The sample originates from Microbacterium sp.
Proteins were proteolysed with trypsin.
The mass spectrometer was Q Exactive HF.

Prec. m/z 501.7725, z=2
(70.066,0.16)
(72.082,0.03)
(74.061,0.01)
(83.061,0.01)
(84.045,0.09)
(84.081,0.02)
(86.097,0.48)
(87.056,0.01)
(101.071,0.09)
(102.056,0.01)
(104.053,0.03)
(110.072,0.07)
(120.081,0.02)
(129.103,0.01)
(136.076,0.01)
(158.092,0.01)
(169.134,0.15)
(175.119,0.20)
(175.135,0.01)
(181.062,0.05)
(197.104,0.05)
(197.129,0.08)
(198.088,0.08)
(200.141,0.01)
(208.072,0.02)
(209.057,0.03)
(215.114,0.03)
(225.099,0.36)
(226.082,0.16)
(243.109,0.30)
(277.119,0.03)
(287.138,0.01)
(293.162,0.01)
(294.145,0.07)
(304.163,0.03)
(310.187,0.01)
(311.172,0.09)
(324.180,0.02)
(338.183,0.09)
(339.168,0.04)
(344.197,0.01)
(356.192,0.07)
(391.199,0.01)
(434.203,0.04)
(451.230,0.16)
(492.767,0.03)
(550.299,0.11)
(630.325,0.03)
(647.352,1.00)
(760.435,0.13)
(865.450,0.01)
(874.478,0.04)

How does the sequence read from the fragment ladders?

Precursor m/z 501.7725, charge 2+, neutral mass 1001.530 Da.

With water plus a proton (19.018) as the starting point, the y ladder from the C-terminus reads:
y1 175.119: +156.101 = R
y2 304.163: +129.044 = E
y3 451.230: +147.067 = F
y4 550.299: +99.069 = V
y5 647.352: +97.053 = P
y6 760.435: +113.083 = L/I
y7 874.478: +114.043 = N
MH+ exceeds the last y ion by 128.06, corresponding to Q

Start at 1.007 (a proton) and follow the b series from the N-terminus:
b2 243.109: +242.102 = a gap that could be N + Q
b3 356.192: +113.083 = L/I

The peptide comes out as QNIPVFER, calculated mass 1001.529 Da. The masses do not tell L from I, so that choice is not read from the ladders.

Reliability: firm, 99%
Peak labels: 175.12 y1, 304.16 y2, 451.23 y3, 550.30 y4, 647.35 y5, 324.18 y5++, 760.44 y6, 874.48 y7, 243.11 b2, 356.19 b3, 158.09 y1-NH3, 287.14 y2-NH3, 434.20 y3-NH3, 630.33 y5-NH3, 225.10 b2-H2O, 226.08 b2-NH3, 338.18 b3-H2O, 339.17 b3-NH3, 101.07 a1, 215.11 a2, 492.77 prec-H2O++, 169.13 int PV-CO, 197.13 int PV, 277.12 int FE, 344.20 int PVF, 70.07 imm(P), 72.08 imm(V), 84.05 imm(E-H2O), 86.10 imm(L/I), 87.06 imm(N), 102.06 imm(E), 120.08 imm(F)